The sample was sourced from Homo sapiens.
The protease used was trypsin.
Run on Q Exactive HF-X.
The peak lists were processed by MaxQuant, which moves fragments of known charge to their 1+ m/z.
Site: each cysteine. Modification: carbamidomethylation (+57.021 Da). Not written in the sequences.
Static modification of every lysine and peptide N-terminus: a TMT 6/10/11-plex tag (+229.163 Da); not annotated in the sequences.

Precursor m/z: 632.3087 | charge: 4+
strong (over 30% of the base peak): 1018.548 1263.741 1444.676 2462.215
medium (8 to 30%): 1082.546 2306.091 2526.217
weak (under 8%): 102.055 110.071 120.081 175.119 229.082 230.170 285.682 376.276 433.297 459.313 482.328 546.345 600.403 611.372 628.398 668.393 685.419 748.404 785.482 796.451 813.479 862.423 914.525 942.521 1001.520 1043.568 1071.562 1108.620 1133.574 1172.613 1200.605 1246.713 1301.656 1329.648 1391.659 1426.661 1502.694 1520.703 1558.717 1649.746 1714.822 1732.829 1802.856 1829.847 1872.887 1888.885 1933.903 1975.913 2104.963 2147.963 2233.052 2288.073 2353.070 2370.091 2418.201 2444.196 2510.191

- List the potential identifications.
  RLEGQEEEEDNRDSSM(+15.99)K (confidence 0.99)

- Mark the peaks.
  b10 at 1444.676; y7-CH4SO at 1018.548; prec at 2526.217; y7 at 1082.546; tag ion at 230.170; b7 at 1071.562; b8 at 1200.605; b6 at 942.521; b13 at 1829.847; b9 at 1329.648; a6 at 914.525; y10-CH4SO at 1391.659; y11-CH4SO at 1520.703; y1 at 376.276; b3 at 628.398; immonium E at 102.055; y2-CH4SO at 459.313; a7 at 1043.568; b5 at 813.479; b4 at 685.419; b3-NH3 at 611.372; y12-CH4SO at 1649.746; y8-CH4SO at 1133.574; a8 at 1172.613; a5 at 785.482; b4-NH3 at 668.393; b11 at 1558.717; y5-CH4SO at 748.404; b2-NH3 at 482.328; b10-H2O at 1426.661; a3 at 600.403; b5-NH3 at 796.451; y3-CH4SO at 546.345; b12 at 1714.822; a9 at 1301.656

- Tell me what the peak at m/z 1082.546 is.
  The annotation at m/z 1082.546 is y7, which stands for the last 7 residues (NRDSSMK), charge 1+.

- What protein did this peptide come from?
  Chromogranin-A (CHGA, P10645), residues 357 to 373.

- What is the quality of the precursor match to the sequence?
  Theoretical m/z = 632.3090, thus error = -0.5 ppm.

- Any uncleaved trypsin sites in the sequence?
  The number of missed sites is 2: after R1 and R12.